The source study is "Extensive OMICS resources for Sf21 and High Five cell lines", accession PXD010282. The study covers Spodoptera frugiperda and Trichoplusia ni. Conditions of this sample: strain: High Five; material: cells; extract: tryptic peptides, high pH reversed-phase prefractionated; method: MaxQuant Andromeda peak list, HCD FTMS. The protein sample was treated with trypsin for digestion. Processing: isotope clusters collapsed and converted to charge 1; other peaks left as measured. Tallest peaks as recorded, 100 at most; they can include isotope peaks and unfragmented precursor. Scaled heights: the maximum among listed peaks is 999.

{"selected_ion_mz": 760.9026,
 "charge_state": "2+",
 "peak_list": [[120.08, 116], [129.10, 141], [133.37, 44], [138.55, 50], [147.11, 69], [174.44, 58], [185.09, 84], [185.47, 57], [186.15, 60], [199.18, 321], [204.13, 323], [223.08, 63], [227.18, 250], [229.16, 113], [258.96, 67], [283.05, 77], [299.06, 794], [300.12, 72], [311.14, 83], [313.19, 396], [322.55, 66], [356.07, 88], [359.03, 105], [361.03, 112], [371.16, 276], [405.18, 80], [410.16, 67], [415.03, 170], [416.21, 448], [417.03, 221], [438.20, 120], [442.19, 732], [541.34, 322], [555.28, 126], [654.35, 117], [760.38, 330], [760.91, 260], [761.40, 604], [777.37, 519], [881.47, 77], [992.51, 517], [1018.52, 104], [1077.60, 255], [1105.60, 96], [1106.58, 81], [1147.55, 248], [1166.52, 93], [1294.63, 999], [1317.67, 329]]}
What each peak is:
y(1) +K 147.11
y(2) +G 204.13
y(4) +PD 416.21
y(7) +PE(na)I 777.37
y(9) +QI 1018.52
y(10) +E 1147.55
y(11) +F 1294.63
b(2) +LL 227.18
b(8) 992.51
b(9) +I 1105.60
b(11) +PD 1317.67
y(1)-H2O 129.10
a(2) 199.18
a(9) 1077.60
int(FEQ) 405.18
F immonium 120.08
Best hit: LLFEQIPEIPDGK, carrying a sodium ion in place of a proton (+21.982 Da) at an undetermined site
Confidence in the match: strong
Neutral mass: 1519.791 Da